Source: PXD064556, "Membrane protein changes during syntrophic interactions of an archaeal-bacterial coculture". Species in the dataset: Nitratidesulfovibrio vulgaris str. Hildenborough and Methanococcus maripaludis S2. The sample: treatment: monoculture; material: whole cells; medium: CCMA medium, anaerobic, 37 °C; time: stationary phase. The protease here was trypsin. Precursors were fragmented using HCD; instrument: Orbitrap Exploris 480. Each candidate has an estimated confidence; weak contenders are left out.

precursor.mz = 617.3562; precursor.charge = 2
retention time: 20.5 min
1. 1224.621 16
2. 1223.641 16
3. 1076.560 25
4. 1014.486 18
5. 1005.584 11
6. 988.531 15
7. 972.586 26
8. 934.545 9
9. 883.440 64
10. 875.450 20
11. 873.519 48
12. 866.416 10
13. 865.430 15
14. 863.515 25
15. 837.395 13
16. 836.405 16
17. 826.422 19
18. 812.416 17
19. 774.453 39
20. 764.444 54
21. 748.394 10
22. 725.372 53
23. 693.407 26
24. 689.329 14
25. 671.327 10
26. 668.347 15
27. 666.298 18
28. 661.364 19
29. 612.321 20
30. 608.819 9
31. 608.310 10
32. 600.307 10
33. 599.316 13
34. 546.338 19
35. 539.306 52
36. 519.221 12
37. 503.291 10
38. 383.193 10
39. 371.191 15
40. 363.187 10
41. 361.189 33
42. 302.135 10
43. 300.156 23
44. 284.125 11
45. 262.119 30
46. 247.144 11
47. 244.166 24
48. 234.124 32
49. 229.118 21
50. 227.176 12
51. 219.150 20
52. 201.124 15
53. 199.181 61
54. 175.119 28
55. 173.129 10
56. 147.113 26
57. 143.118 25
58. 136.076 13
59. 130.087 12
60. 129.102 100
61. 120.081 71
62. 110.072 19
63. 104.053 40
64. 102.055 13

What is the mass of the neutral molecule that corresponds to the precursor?
1232.698 Da, obtained as 2 × (m/z − 1.00728).

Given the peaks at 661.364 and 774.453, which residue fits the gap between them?
The gap amounts to 113.089; the matching residue is leucine or isoleucine (L/I) at residue mass 113.084.

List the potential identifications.
NFVVIDGSVKR, 0.99

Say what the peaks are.
- 175.119: y1
- 546.338: y5
- 661.364: y6
- 774.453: y7
- 873.519: y8
- 972.586: y9
- 262.119: b2
- 361.189: b3
- 234.124: a2
- 120.081: immonium F

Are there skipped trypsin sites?
Missed sites: 1, after K10.

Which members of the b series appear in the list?
b2 and b3.

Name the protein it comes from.
Large ribosomal subunit protein eL14 (rpl14e, Q6LZK2, Methanococcus maripaludis), residues 31 to 41.